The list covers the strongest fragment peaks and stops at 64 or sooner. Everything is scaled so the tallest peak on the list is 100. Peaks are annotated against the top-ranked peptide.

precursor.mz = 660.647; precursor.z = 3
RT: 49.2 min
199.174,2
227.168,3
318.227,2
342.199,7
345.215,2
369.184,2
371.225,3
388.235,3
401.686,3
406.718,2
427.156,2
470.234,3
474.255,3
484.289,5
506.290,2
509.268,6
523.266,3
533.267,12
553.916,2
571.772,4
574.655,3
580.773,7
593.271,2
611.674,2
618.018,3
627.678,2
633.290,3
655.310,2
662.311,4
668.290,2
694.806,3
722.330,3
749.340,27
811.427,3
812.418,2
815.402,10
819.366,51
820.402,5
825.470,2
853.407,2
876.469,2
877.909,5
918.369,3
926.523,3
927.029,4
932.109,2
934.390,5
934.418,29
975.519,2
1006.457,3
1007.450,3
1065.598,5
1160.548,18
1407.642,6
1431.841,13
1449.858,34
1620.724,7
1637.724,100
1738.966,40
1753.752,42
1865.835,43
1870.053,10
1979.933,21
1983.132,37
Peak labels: 533.267 -> y4; 662.311 -> y5 +E; 749.340 -> y6 +S; 1753.752 -> y15; 342.199 -> b3 +ILD; 811.427 -> b7; 523.266 -> b9++ +YA; 1160.548 -> b10 +D; 580.773 -> b10++; 401.686 -> y7-H2O++; 918.369 -> y8-NH3; 1620.724 -> y14-H2O; 571.772 -> b10-H2O++; 369.184 -> internal DPR; 470.234 -> internal PRDT; 633.290 -> internal PRDTY
Ranking:
- ILDPRDTYADASEWEAK: very high
Chemical formula: C87H130N22O31; Monoisotopic mass: 1978.9272 Da; Precursor neutral mass: 1978.919 Da

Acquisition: Proteins were subjected to digestion with trypsin.